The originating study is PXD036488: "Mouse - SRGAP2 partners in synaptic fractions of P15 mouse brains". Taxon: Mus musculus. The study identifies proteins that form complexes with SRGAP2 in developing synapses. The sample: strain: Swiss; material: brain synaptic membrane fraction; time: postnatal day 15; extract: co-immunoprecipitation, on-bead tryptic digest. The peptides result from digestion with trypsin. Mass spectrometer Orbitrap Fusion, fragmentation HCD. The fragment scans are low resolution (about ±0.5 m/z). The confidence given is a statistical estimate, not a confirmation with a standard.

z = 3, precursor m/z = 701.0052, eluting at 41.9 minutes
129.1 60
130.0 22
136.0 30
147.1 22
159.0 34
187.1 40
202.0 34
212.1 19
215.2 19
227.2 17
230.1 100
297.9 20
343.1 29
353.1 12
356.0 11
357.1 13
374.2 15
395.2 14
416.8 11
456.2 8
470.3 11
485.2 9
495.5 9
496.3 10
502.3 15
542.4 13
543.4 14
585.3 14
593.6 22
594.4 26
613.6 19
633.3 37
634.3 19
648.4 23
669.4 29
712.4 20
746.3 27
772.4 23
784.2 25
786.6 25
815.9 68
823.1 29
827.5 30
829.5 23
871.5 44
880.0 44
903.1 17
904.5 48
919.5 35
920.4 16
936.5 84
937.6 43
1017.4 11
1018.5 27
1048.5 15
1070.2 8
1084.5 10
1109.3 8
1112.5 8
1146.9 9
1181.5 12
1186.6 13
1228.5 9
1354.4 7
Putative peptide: TQLQSFSQYVENRPEM[+15.9949]K (confident)
Calculated mass: 2099.9946 Da
Error: -0.4 ppm
Explained intensity: 43%
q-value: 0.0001
Protein match: EH domain-binding protein 1 (Ehbp1, Q69ZW3)
Residues: 1018-1034
Measured neutral mass: 2099.994 Da
Fragment ions: y_1 147.1 | y_7 919.5 | y_8 1018.5 | y_9 1181.5 | y_13^2+ 815.9 | y_14^2+ 880.0 | y_15^2+ 936.5 | b_2 230.1 | b_3 343.1 | b_9^2+ 542.4 | b_15^2+ 904.5 | y_1-H2O 129.1 | y_4-H2O 502.3 | a_2 202.0 | b_2-H2O or y_3^2+ 212.1 | y_12^2+ or y_6-H2O 772.4 | imm. Y 136.0